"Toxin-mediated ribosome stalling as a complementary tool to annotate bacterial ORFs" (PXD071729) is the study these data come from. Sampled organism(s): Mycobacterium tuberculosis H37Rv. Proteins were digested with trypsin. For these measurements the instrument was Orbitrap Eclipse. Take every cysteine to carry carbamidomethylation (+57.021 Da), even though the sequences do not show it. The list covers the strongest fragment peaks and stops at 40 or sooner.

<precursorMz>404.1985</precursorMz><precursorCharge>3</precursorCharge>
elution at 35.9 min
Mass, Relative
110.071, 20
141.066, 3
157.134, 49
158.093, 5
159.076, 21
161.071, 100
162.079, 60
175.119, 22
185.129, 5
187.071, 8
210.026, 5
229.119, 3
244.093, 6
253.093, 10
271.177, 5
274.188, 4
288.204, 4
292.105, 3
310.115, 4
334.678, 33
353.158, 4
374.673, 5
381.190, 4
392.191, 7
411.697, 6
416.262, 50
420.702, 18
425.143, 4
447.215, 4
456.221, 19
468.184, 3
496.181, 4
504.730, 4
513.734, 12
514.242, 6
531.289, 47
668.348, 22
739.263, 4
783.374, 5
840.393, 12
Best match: ALDAGDHDGALR
Conf.: 99%
Close rivals: none
Chemical formula: C49H79N17O19; Theoretical neutral mass: 1209.5738 Da; Cleavages seen: 9 of 11; Source protein: Cysteine--tRNA ligase (cysS, P9WFW1); Protein positions: 370-381; Taxon: Mycobacterium tuberculosis; Neutral mass: 1209.574 Da; Residues whose order the peaks leave open: A1-L2, G9-A10
Peaks accounted for: 110.071 imm H, 157.134 a2, 158.093 y1-NH3, 159.076 internal DA-CO, 175.119 y1, 185.129 b2, 187.071 internal DA, 229.119 internal LD, 244.093 internal DAG, 253.093 internal DH, 271.177 y2-NH3, 288.204 y2, 310.115 internal GDH, 334.678 y6++, 392.191 y7++, 411.697 y8-H2O++, 416.262 y4, 420.702 y8++, 425.143 internal GDHD, 447.215 y9-H2O++, 456.221 y9++, 504.730 y10-H2O++, 513.734 y10++, 531.289 y5, 668.348 y6, 783.374 y7, 840.393 y8